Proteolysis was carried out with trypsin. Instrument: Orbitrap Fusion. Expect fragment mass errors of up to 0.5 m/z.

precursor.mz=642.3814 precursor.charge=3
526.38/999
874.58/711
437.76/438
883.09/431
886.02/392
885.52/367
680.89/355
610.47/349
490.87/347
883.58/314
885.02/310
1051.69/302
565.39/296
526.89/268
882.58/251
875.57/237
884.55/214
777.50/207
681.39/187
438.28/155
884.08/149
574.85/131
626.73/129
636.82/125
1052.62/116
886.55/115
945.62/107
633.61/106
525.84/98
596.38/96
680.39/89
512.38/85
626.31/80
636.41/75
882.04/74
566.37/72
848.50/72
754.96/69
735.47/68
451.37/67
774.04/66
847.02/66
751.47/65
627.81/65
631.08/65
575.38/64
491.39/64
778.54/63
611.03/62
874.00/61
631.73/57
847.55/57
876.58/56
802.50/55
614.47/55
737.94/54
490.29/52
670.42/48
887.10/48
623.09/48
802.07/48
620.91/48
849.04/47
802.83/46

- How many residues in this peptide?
  It contains 9 residues.

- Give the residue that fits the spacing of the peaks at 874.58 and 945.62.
  Subtraction gives 71.04, which matches the residue mass of alanine (A) (71.04).

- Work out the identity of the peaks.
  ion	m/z
y1	451.37
y2	565.39
y3	680.39
y4	777.50
y5	874.58
y5++	437.76
y6	945.62
b3++	490.87
b4	1051.69
b4++	526.38
b5++	574.85
b7++	680.89
b8++	737.94
y2 M+1	566.37
y4 M+1	778.54
y5 M+1	875.57
b4 M+1	1052.62

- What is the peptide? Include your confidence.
  [TMTpro]-K[TMTpro]NEAPPDNK[TMTpro]
Reliability: very strong, 99%
Alternative assignments: nothing close

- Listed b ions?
  b3, b4, b5, b7 and b8.

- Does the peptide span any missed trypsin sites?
  The enzyme failed to cut after K1, giving a count of 1.

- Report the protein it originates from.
  Choline transporter-like protein (SLC44A4, F7EZR6), residues 698 to 706 (other genes whose proteins hold it: 1).

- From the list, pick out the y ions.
  y1, y2, y3, y4, y5 and y6.